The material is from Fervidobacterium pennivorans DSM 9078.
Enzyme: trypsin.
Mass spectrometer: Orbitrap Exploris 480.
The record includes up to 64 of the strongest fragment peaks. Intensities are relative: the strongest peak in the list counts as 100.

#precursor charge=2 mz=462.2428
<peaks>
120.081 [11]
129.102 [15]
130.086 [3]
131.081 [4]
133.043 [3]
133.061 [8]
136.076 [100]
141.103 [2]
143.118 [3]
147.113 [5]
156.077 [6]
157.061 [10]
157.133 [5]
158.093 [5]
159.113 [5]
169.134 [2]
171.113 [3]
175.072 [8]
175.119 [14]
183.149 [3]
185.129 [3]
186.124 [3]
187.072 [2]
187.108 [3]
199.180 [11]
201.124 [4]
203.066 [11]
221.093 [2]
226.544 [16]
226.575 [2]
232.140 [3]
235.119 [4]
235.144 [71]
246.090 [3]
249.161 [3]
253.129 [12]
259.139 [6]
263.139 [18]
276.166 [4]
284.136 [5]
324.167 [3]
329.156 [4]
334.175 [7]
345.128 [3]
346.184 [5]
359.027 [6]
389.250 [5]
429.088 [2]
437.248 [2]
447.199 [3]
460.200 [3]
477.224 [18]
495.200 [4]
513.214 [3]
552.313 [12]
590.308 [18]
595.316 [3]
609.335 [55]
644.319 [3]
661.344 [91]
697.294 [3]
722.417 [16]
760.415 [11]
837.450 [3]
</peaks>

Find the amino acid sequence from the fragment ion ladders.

Precursor record: m/z 462.2428 | charge 2+ | neutral mass 922.471 Da.

With water plus a proton (19.018) as the starting point, the y ladder from the C-terminus reads:
y1 175.119: +156.101 = R
y2 232.140: +57.021 = G
y3 346.184: +114.044 = N
y4 477.224: +131.040 = M
y5 590.308: +113.084 = L/I
y6 661.344: +71.036 = A
y7 760.415: +99.071 = V
Last y ion to whole peptide (MH+): 163.06 = Y

The b series is read from the N-terminus and starts from a proton (1.007):
b2 263.139: +262.132 = a gap that may be V + Y (this step gives no order)
b3 334.175: +71.036 = A

Spectrum assigned to YVALMNGR (calc. 922.469 Da). The ladders do not distinguish L from I.

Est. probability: 0.99
Interpreted peaks:
immonium Y	136.08
int. VA-CO	143.12
int. AL-CO	157.13
y1-NH3	158.09
int. VA	171.11
y1	175.12
int. AL	185.13
y2	232.14
a2	235.14
int. MN	246.09
b2	263.14
y3-NH3	329.16
b3	334.18
y3	346.18
y4-NH3	460.20
y4	477.22
y5	590.31
y6-NH3	644.32
y6	661.34
y7	760.42